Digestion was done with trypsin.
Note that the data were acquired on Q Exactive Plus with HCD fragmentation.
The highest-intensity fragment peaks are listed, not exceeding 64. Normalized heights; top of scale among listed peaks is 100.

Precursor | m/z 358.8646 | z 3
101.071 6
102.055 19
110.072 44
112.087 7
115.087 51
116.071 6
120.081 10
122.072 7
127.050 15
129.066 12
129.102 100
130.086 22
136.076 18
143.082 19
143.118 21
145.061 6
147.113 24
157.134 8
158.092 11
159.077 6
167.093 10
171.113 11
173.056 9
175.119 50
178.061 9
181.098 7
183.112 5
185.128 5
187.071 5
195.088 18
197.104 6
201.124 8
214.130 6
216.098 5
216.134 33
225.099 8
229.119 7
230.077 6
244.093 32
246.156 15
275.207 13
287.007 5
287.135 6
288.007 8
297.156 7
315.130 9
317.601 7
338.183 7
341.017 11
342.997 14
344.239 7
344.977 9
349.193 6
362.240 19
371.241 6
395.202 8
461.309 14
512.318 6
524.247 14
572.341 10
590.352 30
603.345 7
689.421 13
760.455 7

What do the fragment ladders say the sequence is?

Precursor m/z 358.8646, charge 3+, neutral mass 1073.572 Da.

y series | from C-terminus | start H2O + H+ (19.018):
y1 147.113: +128.095 = K
y2 275.207: +128.094 = K
y3 362.240: +87.033 = S
y4 461.309: +99.069 = V
y5 590.352: +129.043 = E
y6 689.421: +99.069 = V
y7 760.455: +71.034 = A
Remaining mass between the last y ion and MH+: 314.12 = a gap that may be Q + W (this step gives no order)

For the b series, read from the N-terminus and start from a proton (1.007):
b2 143.082: +142.075 = maybe A + A
b4 315.130: +172.048 = a gap that may be D + G (this step gives no order)

That gives {142.075}{172.048}AVEVSKK; these steps do not settle the rest.

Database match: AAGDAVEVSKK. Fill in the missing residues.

Gap 142.075 -> AA (142.074)
Gap 172.048 -> GD (172.048)
The peptide's calculated mass is 1073.572 Da.

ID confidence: 0.99
Marked peaks: y1-H2O (129.102), a2 (115.087), internal AGD (244.093), y5 (590.352), y1 (147.113), y1-NH3 (130.086), y3 (362.240), b2 (143.082), immonium E (102.055), y4 (461.309), y6 (689.421), y2 (275.207), y5-H2O (572.341), b4 (315.130), y7 (760.455), a4 (287.135)